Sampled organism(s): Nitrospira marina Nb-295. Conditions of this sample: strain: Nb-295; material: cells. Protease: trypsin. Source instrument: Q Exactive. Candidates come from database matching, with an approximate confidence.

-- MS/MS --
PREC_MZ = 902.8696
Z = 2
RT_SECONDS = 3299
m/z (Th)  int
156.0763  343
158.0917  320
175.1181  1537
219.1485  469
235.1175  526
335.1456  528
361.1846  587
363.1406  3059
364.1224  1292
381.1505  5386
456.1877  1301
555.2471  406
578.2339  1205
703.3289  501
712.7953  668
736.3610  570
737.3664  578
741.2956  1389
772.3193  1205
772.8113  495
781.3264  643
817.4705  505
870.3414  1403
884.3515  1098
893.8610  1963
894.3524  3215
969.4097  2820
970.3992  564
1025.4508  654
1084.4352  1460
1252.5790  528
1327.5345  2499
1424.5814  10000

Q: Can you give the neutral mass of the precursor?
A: 1803.725 Da, where the mass equals 2 times (m/z − 1.00728).

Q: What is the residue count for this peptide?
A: Length: 15 residues.

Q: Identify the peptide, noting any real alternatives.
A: ENHPGWDVEYGAC(cam)DR
Posterior probability: 0.99

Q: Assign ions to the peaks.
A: y(1)-NH3 158.0917, y(1) 175.1181, int HP 235.1175, b(3)-H2O 363.1406, b(3)-NH3 364.1224, b(3) 381.1505, int PGWD 456.1877, y(5) 578.2339, y(12)^2+ 712.7953, y(6) 741.2956, y(13)-H2O^2+ 772.3193, y(13)-NH3^2+ 772.8113, y(13)^2+ 781.3264, y(7) 870.3414, parent-H2O^2+ 893.8610, parent-NH3^2+ 894.3524, y(8) 969.4097, y(9) 1084.4352, y(11) 1327.5345, y(12) 1424.5814

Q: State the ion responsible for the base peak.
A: m/z 1424.5814: y(12), the last 12 residues (PGWDVEYGACDR), charge 1+.

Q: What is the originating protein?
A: Uncharacterized protein (NSPZN2_160060, A0ABN7LDM9, Nitrospira defluvii), residues 316 to 330; number of other genes with the same peptide: 1.